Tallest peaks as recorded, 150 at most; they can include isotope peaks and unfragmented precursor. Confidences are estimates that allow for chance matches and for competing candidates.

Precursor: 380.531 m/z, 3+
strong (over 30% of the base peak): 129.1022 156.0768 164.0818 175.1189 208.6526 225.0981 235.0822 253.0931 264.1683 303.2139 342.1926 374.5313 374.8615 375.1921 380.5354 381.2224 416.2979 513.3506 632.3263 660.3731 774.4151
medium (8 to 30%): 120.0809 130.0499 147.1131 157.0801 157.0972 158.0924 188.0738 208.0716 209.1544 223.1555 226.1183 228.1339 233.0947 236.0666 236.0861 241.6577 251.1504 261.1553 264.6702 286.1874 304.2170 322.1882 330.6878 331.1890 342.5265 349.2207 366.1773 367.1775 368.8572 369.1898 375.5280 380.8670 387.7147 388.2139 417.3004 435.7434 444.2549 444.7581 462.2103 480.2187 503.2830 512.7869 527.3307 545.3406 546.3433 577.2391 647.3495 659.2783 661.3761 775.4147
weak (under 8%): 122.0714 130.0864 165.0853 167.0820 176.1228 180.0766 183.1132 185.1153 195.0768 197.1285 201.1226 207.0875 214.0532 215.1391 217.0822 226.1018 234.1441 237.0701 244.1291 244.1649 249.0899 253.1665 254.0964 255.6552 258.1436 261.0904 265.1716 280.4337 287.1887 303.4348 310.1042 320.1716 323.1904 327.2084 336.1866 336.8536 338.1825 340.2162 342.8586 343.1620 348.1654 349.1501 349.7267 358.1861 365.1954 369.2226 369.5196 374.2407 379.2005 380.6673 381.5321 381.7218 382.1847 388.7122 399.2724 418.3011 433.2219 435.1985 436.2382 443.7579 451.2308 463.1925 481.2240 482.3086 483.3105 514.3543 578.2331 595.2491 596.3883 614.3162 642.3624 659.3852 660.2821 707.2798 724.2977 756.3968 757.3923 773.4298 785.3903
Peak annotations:
y1 175.12
y2 303.21
y3 416.30
y3^2+ 208.65
y4 545.34
y5 660.37
y5^2+ 330.69
y6 774.42
y6^2+ 387.71
y7^2+ 444.25
y8^2+ 512.79
y8^3+ 342.19
b2 253.09
b3 366.18
b4 480.22
b5 595.25
b6 724.30
y1-NH3 158.09
y2-NH3 286.19
y3-NH3 399.27
y4-H2O 527.33
y4-H2O^2+ 264.17
y5-H2O 642.36
y6-H2O 756.40
y6-NH3 757.39
y7-NH3^2+ 435.74
b2-H2O 235.08
b2-NH3 236.07
b3-H2O 348.17
b3-NH3 349.15
b4-H2O 462.21
b4-NH3 463.19
b5-H2O 577.24
a2 225.10
a3 338.18
parent-H2O^3+ 374.53
parent-NH3^3+ 374.86
int HI-CO 223.16
int IN 228.13
int HI 251.15
int INN(deam) 343.16
int HIN 365.20
y1 isotope 176.12
y3^2+ isotope 209.15
a2 isotope 226.10
b2-H2O isotope 236.09
b2-NH3 isotope 237.07
b2 isotope 254.10
y4-H2O^2+ isotope 264.67
y4-H2O^2+ 2nd isotope 265.17
y2-NH3 isotope 287.19
y2 isotope 304.22
y5^2+ isotope 331.19
y8^3+ isotope 342.53
y8^3+ 2nd isotope 342.86
b3 isotope 367.18
parent-NH3^3+ isotope 375.19
parent-NH3^3+ 2nd isotope 375.53
y6^2+ isotope 388.21
y6^2+ 2nd isotope 388.71
y3 isotope 417.30
y3 2nd isotope 418.30
y7^2+ isotope 444.76
b4 isotope 481.22
y4 isotope 546.34
y5 isotope 661.38
y6 isotope 775.41
Candidate sequences: {"N(deam)HINN(deam)ELKR": 0.99}
Calculated mass: 1138.5731 Da
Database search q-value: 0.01
Neutral mass: 1138.571 Da
Residues the ladder does not order: none

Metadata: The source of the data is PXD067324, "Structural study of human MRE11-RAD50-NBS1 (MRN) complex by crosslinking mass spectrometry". Organism(s): Homo sapiens. Sample conditions: material: purified recombinant MRN complex with ATM and DNA; strain: Expi293F (expression host); treatment: BS3 crosslinking with 80 bp dsDNA, ATP and ATM; extract: in-gel trypsin digest. Protein digestion was performed with trypsin. Note that the instrument was Orbitrap Exploris 480. Fragment peaks have been charge-reduced to 1+ wherever their charge could be determined.